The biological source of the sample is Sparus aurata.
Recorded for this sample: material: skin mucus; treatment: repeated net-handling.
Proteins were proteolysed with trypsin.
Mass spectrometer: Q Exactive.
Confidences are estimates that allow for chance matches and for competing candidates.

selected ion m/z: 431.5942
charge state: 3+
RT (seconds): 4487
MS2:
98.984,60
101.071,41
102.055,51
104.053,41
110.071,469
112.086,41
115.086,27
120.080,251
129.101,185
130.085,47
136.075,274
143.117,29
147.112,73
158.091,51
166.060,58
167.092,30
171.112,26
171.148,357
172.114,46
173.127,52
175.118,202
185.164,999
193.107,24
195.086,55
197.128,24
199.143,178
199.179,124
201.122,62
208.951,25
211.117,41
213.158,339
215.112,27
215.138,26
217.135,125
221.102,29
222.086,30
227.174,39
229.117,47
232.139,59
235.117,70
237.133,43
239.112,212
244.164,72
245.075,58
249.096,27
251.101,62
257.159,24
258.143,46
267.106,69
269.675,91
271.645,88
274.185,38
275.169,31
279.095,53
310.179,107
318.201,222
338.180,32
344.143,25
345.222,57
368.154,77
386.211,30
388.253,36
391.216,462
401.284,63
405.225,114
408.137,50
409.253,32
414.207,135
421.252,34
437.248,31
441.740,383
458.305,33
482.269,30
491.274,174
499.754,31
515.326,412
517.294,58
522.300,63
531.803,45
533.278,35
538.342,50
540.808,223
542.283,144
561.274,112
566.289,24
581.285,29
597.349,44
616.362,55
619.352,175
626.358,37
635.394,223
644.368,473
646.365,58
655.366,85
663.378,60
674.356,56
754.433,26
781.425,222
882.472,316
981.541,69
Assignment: VIVVTHEGLLGR
Posterior probability: 0.99
Modified residues: none; Molecular formula: C58H101N17O16; Matched intensity: 61%; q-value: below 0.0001; Protein's organism: Sparus aurata; Observed mass: 1291.761 Da; Stretches of unproven order: none
Assigned peaks: 185.164 a2 | 644.368 y6 | 110.071 immonium H | 391.216 y7(2+) | 515.326 y5 | 441.740 y8(2+) | 171.148 int VV-CO | 213.158 b2 | 882.472 y8 | 540.808 y10(2+) | 781.425 y7 | 239.112 int TH | 175.118 y1 | 199.143 int VV | 491.274 y9(2+) | 199.179 int LL-CO | 368.154 int THE | 267.106 int HE | 981.541 y9 | 201.122 int VT | 232.139 y2 | 345.222 y3 | 173.127 int VT-CO | 102.055 immonium E | 158.091 y1-NH3 | 531.803 y10-H2O(2+) | 597.349 y11(2+) | 112.086 immonium R-NH3 | 211.117 int TH-CO | 227.174 int LL | 626.358 y6-H2O | 458.305 y4 | 338.180 int VTH | 437.248 int VVTH | 482.269 y9-H2O(2+) | 221.102 int TH-H2O | 143.117 int GL-CO | 215.112 y2-NH3 | 249.096 int HE-H2O | 171.112 int GL
Another precursor seems to contribute: RQEFLVELQK (3+), giving 147.112 y1 | 275.169 y2 | 388.253 y3 | 414.207 b3 | 517.294 y4 | 561.274 b4 | 616.362 y5 | 674.356 b5